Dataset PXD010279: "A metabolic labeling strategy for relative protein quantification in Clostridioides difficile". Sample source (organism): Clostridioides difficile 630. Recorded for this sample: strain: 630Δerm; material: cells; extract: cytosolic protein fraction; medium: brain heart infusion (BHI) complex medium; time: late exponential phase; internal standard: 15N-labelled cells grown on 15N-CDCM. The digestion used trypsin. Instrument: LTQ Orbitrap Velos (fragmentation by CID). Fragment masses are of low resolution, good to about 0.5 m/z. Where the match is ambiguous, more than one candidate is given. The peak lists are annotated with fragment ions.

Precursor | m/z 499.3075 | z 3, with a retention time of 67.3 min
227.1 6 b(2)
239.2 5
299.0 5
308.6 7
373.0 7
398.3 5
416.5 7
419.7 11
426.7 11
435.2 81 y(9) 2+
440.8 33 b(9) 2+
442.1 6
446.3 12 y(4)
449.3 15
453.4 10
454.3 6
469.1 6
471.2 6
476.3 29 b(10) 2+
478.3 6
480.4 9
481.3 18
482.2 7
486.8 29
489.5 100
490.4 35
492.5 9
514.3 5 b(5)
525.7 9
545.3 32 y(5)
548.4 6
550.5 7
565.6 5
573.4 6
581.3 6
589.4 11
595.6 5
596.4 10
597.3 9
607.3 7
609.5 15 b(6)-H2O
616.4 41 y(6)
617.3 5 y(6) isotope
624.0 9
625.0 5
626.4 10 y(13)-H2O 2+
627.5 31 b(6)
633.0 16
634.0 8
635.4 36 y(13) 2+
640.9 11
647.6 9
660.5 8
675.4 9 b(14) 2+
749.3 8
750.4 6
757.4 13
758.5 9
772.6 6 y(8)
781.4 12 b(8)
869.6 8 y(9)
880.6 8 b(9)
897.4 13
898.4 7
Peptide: ILLSSLPGVAVN(deam)AIK
Estimated probability: 95%
Molecular formula: C69H122N16O20
Calculated monoisotopic mass: 1494.9021 Da
Error: -1.0 ppm
Bonds covered: 9 of 14
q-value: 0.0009
Source protein: DNA-directed RNA polymerase subunit alpha (rpoA, Q18CI5)
Protein positions: 43-57
Neutral mass: 1494.901 Da
Order not fixed by the main ion series: L3-S5, N12-I14